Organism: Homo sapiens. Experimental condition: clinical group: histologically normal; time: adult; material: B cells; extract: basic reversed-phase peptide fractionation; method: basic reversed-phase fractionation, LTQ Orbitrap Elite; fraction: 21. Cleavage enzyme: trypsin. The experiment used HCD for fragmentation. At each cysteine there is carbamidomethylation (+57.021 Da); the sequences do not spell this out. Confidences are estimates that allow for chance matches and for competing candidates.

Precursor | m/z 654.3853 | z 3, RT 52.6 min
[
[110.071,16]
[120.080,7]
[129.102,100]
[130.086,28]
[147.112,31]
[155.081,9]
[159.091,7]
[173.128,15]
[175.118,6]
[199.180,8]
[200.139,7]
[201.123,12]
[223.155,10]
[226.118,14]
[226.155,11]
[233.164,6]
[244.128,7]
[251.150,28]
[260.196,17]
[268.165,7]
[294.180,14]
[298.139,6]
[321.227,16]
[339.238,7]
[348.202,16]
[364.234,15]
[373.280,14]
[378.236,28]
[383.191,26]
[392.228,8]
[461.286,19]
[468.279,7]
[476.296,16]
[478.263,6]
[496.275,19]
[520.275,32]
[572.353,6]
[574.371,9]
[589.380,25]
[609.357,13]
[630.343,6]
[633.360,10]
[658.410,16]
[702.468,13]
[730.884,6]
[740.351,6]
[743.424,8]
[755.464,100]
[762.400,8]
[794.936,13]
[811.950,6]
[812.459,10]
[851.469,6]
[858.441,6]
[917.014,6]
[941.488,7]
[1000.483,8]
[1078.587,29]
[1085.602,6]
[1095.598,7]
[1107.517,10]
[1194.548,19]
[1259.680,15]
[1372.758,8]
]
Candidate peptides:
  KPLHLISSSDKPGLDLLK 0.99
PTMs: none | Calculated mass: 1960.1357 Da | Precursor mass error: -0.8 ppm | Matched intensity: 77% | Source protein: Intermembrane lipid transfer protein VPS13C (VPS13C, Q709C8) | Neutral mass: 1960.134 Da | Order taken from the database: K1-P2, S7-D10, G13-D15
Peak identities:
[
[110.071,16] imm(H)
[120.080,7] ?
[129.102,100] y1-18
[130.086,28] y1-17
[147.112,31] y1
[155.081,9] int. PG
[159.091,7] ?
[173.128,15] int. IS-28
[175.118,6] ?
[199.180,8] ?
[200.139,7] ?
[201.123,12] int. IS
[223.155,10] int. LH-28
[226.118,14] ?
[226.155,11] b2
[233.164,6] ?
[244.128,7] int. DK
[251.150,28] int. LH
[260.196,17] y2
[268.165,7] int. PGL
[294.180,14] ?
[298.139,6] ?
[321.227,16] b3-18
[339.238,7] b3
[348.202,16] int. PLH
[364.234,15] int. LHL
[373.280,14] y3
[378.236,28] y7^2+
[383.191,26] int. PGLD
[392.228,8] ?
[461.286,19] int. PLHL
[468.279,7] ?
[476.296,16] b4
[478.263,6] ?
[496.275,19] int. PGLDL
[520.275,32] ?
[572.353,6] b5-17
[574.371,9] int. PLHLI
[589.380,25] b5
[609.357,13] int. PGLDLL
[630.343,6] y12^2+
[633.360,10] ?
[658.410,16] y6
[702.468,13] b6
[730.884,6] ?
[740.351,6] ?
[743.424,8] y14^2+
[755.464,100] y7
[762.400,8] ?
[794.936,13] b15^2+
[811.950,6] y15^2+
[812.459,10] y15^2+ isotope
[851.469,6] b16^2+
[858.441,6] ?
[917.014,6] ?
[941.488,7] ?
[1000.483,8] ?
[1078.587,29] b10
[1085.602,6] ?
[1095.598,7] ?
[1107.517,10] ?
[1194.548,19] ?
[1259.680,15] y12
[1372.758,8] y13
]